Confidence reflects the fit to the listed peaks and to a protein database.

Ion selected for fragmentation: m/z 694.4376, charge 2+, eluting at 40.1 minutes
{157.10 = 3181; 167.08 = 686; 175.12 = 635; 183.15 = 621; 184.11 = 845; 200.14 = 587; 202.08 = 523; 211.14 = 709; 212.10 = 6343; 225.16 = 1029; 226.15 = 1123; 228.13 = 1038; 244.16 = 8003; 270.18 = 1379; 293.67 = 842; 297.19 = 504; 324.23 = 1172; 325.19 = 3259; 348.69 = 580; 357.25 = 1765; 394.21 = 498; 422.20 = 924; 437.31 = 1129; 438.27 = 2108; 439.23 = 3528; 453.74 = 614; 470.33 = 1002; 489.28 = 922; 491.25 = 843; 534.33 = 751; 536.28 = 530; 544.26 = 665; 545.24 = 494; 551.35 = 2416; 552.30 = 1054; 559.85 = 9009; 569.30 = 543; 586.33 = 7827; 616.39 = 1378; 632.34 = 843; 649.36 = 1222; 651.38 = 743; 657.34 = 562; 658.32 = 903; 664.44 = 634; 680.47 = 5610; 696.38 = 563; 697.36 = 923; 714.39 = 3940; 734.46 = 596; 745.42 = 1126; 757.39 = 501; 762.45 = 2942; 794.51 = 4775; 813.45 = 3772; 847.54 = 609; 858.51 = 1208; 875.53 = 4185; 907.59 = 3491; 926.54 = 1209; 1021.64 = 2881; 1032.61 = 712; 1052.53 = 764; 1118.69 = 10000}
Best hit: GVLPNINPILLPK [almost certain, 99%]
Modified residues: none; Calculated mass: 1386.8599 Da; Error: +0.6 ppm; Bonds covered: 9 of 12; Observed mass: 1386.861 Da; Residues whose order the peaks leave open: G1-V2, P8-I9, P12-K13
Peak identities: 157.10 [b2], 183.15 [int. LP-CO], 184.11 [int. PN-CO], 200.14 [int. NI-CO], 211.14 [int. LP], 212.10 [int. PN], 226.15 [y2-H2O], 228.13 [int. NI], 244.16 [y2], 270.18 [b3], 324.23 [int. PIL], 325.19 [int. LPN], 357.25 [y3], 437.31 [int. PILL], 438.27 [int. LPNI], 439.23 [int. PNIN], 470.33 [y4], 536.28 [int. PNINP], 559.85 [y10++], 616.39 [y11++], 649.36 [int. PNINPI], 680.47 [y6], 794.51 [y7], 907.59 [y8], 1021.64 [y9], 1118.69 [y10]

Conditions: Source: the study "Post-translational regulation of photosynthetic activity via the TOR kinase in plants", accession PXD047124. The sample was taken from Nicotiana benthamiana. Sample conditions: material: leaf; treatment: vehicle (DMSO). Enzymatic digestion was performed using trypsin. Fragmentation was carried out by HCD, with Q Exactive as the instrument.